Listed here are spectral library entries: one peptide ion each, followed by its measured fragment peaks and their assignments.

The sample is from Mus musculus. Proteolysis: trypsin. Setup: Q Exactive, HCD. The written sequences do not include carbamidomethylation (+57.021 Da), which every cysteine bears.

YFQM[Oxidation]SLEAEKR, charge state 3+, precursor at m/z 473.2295
101.071	6	imm(Q)
102.055	6	imm(E)
110.071	20	?
119.049	9	?
120.080	51	imm(F)
129.102	23	?
130.086	3	?
136.075	100	imm(Y)
147.044	4	?
147.112	4	?
158.091	3	y_1-NH3
165.102	8	?
173.128	8	int. SL-CO
175.118	26	y_1
183.148	4	?
184.071	4	?
195.076	9	?
201.122	3	int. SL
202.081	3	?
204.294	19	?
204.306	5	?
211.143	3	?
212.065	3	?
212.102	3	?
229.092	6	?
240.133	3	int. EK-H2O
251.165	3	?
252.149	3	y_4 2+
258.144	3	int. EK
259.074	5	?
259.107	3	?
276.133	8	int. FQ
283.143	31	a_2
302.883	4	?
303.213	23	y_2
307.665	4	y_5-H2O 2+
311.137	3	b_2
346.106	6	?
365.220	3	?
382.800	3	?
427.798	4	?
432.254	5	y_3
438.234	3	?
458.248	5	y_8-CH4SO 2+
470.260	3	?
490.247	3	y_8 2+
503.292	23	y_4
505.253	8	?
513.271	8	?
513.765	14	?
545.270	11	y_9-H2O 2+
545.764	10	y_9-NH3 2+
578.291	4	?
583.328	3	?
587.298	4	?
614.323	6	y_5-H2O
618.338	5	?
632.333	30	y_5
715.389	7	?
745.417	8	y_6
783.385	3	?
832.449	20	y_7
915.487	10	y_8-CH4SO
979.484	5	y_8
P(correct): 99%

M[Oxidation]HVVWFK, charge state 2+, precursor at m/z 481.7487
70.065	27	?
72.081	34	imm(V)
74.060	17	?
84.045	12	?
84.081	91	imm(K-NH3)
86.097	52	?
102.055	8	?
110.071	32	imm(H)
114.091	17	?
120.080	92	imm(F)
129.102	97	y_1-H2O
130.064	18	?
130.086	82	y_1-NH3
136.075	18	?
147.112	100	y_1
159.091	41	imm(W)
165.077	7	?
166.061	10	?
175.118	8	?
176.081	10	?
187.086	7	?
193.072	11	?
193.108	22	?
194.079	8	?
201.122	11	?
204.076	22	?
204.925	40	?
204.938	25	?
209.139	11	int. HV-CO
221.102	79	b_2-CH4SO
237.134	11	int. HV
257.106	10	a_2
265.128	7	?
267.090	8	b_2-H2O
276.170	8	y_2-H2O
277.154	12	y_2-NH3
285.100	62	b_2
286.154	12	int. VW
294.180	66	y_2
302.883	11	?
306.160	11	?
320.171	25	b_3-CH4SO
336.202	9	int. HVV
364.197	8	?
366.158	7	b_3-H2O
384.169	47	b_3
385.222	12	int. VVW
408.230	24	y_6 2+
413.222	8	?
419.239	13	b_4-CH4SO
426.244	8	?
441.235	17	?
449.748	21	precursor-CH4SO 2+
522.282	9	int. HVVW
557.285	8	?
561.327	6	?
579.328	28	y_4
605.318	9	b_5-CH4SO
641.321	6	a_5
658.333	13	?
669.316	9	b_5
678.395	35	y_5
688.379	8	?
815.455	7	y_6
P(correct): 99%

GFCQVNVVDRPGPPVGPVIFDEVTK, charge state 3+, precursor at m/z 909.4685
187.186	16	?
199.107	18	?
205.096	16	b_2
206.496	15	?
211.143	31	?
212.102	20	?
221.127	18	?
244.164	28	?
248.159	24	y_2
289.095	63	?
294.179	18	int. PPV
302.874	100	?
302.894	31	?
332.159	19	?
340.184	19	?
347.228	15	y_3
350.168	23	?
365.125	28	b_3
388.163	25	int. CQV
437.679	16	?
476.269	25	y_4
546.276	22	?
687.298	25	?
687.367	38	?
769.738	18	?
779.426	19	?
787.355	16	b_7-H2O
851.452	25	y_7
853.407	18	?
912.484	23	?
936.377	16	?
953.477	23	?
961.520	43	y_18 2+
1011.064	18	y_19 2+
1068.073	94	y_20 2+
1104.579	23	y_10
1113.557	23	?
1117.610	25	y_21 2+
1182.140	17	?
1262.171	19	?
1267.844	20	?
1269.614	18	?
1373.411	18	?
1397.773	34	y_13
1453.559	19	?
1779.647	23	?
P(correct): 99%